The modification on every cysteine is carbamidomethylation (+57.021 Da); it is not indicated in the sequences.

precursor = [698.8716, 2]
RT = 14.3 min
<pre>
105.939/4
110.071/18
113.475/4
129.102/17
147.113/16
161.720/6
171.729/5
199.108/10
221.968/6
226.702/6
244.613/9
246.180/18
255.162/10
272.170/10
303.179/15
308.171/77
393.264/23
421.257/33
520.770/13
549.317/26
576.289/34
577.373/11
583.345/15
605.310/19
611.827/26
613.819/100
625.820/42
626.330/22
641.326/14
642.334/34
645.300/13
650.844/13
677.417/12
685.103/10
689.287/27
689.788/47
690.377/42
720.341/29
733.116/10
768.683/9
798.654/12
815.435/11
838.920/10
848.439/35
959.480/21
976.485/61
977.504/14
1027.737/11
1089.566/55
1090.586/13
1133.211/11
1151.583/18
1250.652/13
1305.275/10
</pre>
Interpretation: LGHIQKDCAQVK
Assignment confidence: very strong, 99%
Elemental formula: C59H101N19O18S
Share of listed intensity explained: 61%
Order not shown by the fragments: C8-Q10
Peak annotations:
110.071  H immonium
129.102  y1-H2O
147.113  y1
246.180  y2
308.171  b3
393.264  a4
421.257  b4
549.317  b5
576.289  b10^2+
605.310  y5
613.819  y10^2+
625.820  b11^2+
642.334  y11^2+
677.417  b6
720.341  y6
848.439  y7
959.480  y8-NH3
976.485  y8
1089.566  y9
1151.583  b10
1250.652  b11

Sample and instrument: Which fragmentation method? HCD. No biological sample was used; the peptides were synthesised.